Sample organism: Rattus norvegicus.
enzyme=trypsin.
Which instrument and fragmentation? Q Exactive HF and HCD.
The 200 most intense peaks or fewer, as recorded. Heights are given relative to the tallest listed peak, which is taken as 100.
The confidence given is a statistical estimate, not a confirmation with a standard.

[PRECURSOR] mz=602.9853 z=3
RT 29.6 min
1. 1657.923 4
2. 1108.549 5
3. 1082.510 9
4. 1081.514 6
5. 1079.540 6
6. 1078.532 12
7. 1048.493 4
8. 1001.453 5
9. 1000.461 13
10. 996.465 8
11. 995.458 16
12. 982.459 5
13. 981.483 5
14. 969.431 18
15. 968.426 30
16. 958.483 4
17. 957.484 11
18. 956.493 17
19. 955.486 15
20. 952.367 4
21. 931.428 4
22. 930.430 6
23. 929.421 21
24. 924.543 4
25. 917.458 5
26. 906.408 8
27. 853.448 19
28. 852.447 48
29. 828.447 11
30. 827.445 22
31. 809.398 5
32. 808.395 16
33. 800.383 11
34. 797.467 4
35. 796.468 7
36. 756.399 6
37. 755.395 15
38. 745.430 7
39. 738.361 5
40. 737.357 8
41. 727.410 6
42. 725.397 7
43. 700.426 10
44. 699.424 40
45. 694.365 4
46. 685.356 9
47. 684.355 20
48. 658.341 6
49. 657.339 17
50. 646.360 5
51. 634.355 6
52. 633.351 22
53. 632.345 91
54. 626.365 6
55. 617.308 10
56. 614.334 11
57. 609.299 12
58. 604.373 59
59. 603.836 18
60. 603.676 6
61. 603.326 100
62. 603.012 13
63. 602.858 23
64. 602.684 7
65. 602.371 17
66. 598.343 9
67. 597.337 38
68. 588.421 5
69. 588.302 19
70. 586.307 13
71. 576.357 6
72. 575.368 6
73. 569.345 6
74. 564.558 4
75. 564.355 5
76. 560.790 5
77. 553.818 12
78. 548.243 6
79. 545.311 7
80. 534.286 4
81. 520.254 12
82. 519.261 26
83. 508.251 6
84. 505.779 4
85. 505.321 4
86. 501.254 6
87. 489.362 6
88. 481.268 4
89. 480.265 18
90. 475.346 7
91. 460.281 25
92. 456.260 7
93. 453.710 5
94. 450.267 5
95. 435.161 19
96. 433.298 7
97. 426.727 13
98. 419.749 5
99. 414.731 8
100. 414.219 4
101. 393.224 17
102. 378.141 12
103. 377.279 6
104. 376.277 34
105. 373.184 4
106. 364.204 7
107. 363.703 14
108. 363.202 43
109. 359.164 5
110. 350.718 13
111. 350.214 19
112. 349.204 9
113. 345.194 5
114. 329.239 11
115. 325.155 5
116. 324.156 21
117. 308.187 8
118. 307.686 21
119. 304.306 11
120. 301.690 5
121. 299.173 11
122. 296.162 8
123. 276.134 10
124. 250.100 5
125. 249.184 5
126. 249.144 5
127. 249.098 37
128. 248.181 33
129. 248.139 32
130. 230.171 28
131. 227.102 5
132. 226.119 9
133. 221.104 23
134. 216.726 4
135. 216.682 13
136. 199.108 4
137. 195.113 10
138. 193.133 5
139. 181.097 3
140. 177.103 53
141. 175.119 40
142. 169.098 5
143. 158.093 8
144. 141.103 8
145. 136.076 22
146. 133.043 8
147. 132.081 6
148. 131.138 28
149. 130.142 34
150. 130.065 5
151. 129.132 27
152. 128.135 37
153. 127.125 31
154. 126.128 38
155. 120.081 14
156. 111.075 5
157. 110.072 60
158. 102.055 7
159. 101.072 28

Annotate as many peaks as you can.
m/z 102.06: imm E
m/z 110.07: imm H
m/z 111.08: imm H isotope
m/z 120.08: imm F
m/z 126.13: reporter ion
m/z 127.13: reporter ion
m/z 128.14: reporter ion
m/z 129.13: reporter ion
m/z 130.14: reporter ion
m/z 131.14: reporter ion
m/z 158.09: y1-NH3
m/z 175.12: y1
m/z 226.12: PAG internal
m/z 230.17: tag ion
m/z 276.13: AGF internal
m/z 324.16: PPE internal
m/z 345.19: b1
m/z 373.18: PAGF internal
m/z 414.22: b2-H2O
m/z 426.73: y8++
m/z 480.27: y4
m/z 481.27: y4 isotope
m/z 501.25: b3-H2O
m/z 519.26: b3
m/z 588.30: y11++
m/z 614.33: b4-H2O
m/z 632.35: b4
m/z 633.35: b4 isotope
m/z 634.36: b4 2nd isotope
m/z 684.36: y6
m/z 685.36: y6 isotope
m/z 755.40: y7
m/z 756.40: y7 isotope
m/z 852.45: y8
m/z 853.45: y8 isotope
m/z 955.49: b7
m/z 956.49: b7 isotope
m/z 981.48: y9
m/z 1078.53: y10
m/z 1079.54: y10 isotope

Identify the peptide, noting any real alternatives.
#1 (tmt)-DSSLPPEPAGFPAHR (99%)
Likely also present: (tmt)-TVDTVHQGLGLPPSR, charge 3, m/z 602.68; its peaks: y4 456.26, b3 545.31, y6 626.37, b4 646.36, b5 745.43, y8 796.47